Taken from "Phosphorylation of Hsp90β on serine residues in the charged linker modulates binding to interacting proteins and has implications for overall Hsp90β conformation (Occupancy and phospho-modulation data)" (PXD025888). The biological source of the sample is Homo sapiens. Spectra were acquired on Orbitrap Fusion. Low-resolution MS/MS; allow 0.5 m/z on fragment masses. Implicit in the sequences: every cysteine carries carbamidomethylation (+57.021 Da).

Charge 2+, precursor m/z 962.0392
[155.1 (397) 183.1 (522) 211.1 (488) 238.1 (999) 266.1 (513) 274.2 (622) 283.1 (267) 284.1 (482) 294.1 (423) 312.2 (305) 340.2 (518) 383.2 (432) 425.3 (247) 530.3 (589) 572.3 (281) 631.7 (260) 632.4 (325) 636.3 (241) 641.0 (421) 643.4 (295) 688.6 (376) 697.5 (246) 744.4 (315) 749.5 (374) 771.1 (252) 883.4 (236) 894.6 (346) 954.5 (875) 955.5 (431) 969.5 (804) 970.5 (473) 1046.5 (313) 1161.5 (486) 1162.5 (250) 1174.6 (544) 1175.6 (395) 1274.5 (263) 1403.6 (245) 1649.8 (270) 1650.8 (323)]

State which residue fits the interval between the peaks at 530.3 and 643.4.
The step is 113.1; leucine or isoleucine (L/I) has residue mass 113.1 and matches it.

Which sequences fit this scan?
1. K[+8.0142]HSQFIGYPITLFVEK[+8.0142]	confident, 99%

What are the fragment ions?
m/z 954.5: y8
m/z 969.5: b8
m/z 274.2: b2
m/z 530.3: y4
m/z 1174.6: y10
m/z 266.1: y2-H2O
m/z 284.1: y2
m/z 970.5: b8 isotope
m/z 383.2: y3
m/z 955.5: y8 isotope
m/z 641.0: b11++
m/z 155.1: y1
m/z 1175.6: y10 isotope
m/z 749.5: b6
m/z 1650.8: y14 isotope
m/z 744.4: y6
m/z 643.4: y5
m/z 1649.8: y14
m/z 771.1: b13++
m/z 697.5: b12++
m/z 636.3: b5

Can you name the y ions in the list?
y1, y2, y3, y4, y5, y6, y8, y10 and y14.

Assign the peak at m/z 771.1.
m/z 771.1 = b13++; the first 13 residues (KHSQFIGYPITLF), charge 2+.

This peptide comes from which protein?
Putative heat shock protein HSP 90-alpha A5 (HSP90AA5P, Q58FG0), residues 39 to 54; number of other genes with the same peptide: 1.

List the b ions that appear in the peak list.
b2, b5, b6, b8, b11, b12 and b13.